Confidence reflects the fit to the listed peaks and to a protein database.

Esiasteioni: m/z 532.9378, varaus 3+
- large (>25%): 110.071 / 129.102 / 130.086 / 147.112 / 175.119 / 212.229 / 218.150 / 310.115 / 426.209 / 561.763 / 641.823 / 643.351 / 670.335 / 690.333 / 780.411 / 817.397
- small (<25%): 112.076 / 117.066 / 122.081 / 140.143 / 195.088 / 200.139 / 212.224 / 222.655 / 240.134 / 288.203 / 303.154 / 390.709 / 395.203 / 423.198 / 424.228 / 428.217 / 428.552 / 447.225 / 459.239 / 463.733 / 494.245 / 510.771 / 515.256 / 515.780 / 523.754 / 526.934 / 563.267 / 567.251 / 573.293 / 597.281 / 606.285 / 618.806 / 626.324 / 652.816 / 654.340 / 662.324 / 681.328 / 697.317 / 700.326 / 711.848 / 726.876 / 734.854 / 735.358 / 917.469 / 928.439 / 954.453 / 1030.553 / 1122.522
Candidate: GSLGHDIHHPRGDAK, high, 99%
Modified residues: none | Elemental formula: C67H105N25O21 | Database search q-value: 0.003 | Observed mass: 1595.792 Da | Termini: one end was not made by the enzyme
Interpreted peaks: 147.112 -> y1; 218.150 -> y2; 643.351 -> y6; 780.411 -> y7; 390.709 -> y7++; 917.469 -> y8; 459.239 -> y8++; 1030.553 -> y9; 515.780 -> y9++; 573.293 -> y10++; 641.823 -> y11++; 670.335 -> y12++; 447.225 -> y12+++; 726.876 -> y13++; 567.251 -> b6; 817.397 -> b8; 954.453 -> b9; 690.333 -> b13++; 129.102 -> y1-H2O; 130.086 -> y1-NH3; 200.139 -> y2-H2O; 626.324 -> y6-NH3; 240.134 -> b3-H2O; 662.324 -> b7-H2O; 681.328 -> b13-H2O++; 117.066 -> a2; 526.934 -> p-H2O+++; 195.088 -> int. GH; 310.115 -> int. GHD; 395.203 -> int. SLGH; 423.198 -> int. LGHD; 426.209 -> int. PRGD; 110.071 -> imm H

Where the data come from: The digest was prepared with trypsin. Fragmented by HCD.